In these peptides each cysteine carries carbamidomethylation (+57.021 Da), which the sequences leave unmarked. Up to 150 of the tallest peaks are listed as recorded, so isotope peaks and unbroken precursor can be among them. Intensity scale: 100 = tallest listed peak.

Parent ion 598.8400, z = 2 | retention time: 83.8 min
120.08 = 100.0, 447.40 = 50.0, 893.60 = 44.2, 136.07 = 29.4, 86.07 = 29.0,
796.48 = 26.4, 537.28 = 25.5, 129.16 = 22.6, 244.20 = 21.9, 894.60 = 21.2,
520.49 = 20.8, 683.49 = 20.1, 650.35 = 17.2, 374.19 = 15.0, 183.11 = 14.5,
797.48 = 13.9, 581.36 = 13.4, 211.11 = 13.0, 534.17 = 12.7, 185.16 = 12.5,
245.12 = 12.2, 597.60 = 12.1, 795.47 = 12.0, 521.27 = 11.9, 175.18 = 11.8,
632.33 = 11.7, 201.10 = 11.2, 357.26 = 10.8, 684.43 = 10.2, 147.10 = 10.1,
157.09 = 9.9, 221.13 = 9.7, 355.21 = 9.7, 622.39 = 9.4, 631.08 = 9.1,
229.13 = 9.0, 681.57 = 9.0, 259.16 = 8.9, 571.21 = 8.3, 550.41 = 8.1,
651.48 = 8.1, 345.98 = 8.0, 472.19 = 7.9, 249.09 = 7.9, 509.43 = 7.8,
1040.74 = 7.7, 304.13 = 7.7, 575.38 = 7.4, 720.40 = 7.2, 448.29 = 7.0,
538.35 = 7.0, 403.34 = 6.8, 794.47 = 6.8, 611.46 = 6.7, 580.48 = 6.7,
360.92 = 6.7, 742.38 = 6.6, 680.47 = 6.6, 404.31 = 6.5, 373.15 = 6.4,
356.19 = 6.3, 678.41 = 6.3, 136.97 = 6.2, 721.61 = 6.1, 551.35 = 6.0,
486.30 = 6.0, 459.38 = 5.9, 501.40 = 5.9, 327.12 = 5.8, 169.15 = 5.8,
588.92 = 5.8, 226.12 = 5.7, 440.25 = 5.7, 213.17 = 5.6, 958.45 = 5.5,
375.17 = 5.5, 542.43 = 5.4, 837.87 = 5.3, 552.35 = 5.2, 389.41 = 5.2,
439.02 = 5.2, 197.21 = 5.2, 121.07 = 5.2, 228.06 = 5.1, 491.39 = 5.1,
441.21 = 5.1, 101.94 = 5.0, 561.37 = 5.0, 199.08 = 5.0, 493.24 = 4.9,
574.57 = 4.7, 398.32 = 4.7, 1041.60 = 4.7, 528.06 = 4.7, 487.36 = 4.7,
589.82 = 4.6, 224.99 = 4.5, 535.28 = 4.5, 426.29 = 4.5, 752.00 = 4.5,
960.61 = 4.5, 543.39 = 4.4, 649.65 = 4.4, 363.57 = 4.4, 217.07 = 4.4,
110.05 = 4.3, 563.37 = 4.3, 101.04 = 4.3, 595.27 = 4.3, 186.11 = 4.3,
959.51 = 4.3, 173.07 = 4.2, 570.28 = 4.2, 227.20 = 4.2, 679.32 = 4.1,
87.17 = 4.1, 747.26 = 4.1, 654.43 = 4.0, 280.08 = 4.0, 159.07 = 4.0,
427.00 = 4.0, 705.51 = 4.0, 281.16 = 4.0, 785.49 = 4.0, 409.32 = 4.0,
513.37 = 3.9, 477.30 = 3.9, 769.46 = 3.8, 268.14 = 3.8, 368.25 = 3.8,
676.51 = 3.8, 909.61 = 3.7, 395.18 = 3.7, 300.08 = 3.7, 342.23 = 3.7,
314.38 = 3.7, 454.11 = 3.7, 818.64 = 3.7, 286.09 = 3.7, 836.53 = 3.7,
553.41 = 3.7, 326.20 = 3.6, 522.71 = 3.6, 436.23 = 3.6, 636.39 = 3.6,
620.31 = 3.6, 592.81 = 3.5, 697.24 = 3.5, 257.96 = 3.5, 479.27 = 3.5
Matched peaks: 147.10 y1, 244.20 y2, 357.26 y3, 520.49 y4, 683.49 y5, 796.48 y6, 893.60 y7, 447.40 y7++, 1040.74 y8, 157.09 b2, 129.16 a2 or y1-H2O, 86.07 immonium L/I, 120.08 immonium F, 136.07 immonium Y, 684.43 y5 13C, 797.48 y6 13C, 894.60 y7 13C, 1041.60 y8 13C
Sequence: GVFPLYYLPK (99%)
PTMs: none
Formula: C62H89N11O13
Intensity explained: 35%
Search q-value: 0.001
From protein: Nucleoporin FG repeat region protein (TGME49_313430, S8EXW7)
Precursor neutral mass: 1195.665 Da

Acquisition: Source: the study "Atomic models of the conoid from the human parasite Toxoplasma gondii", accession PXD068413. organism=Toxoplasma gondii. The protein sample was treated with trypsin for digestion. Acquisition instrument: Orbitrap Eclipse. Fragment m/z values are accurate only to about 0.5.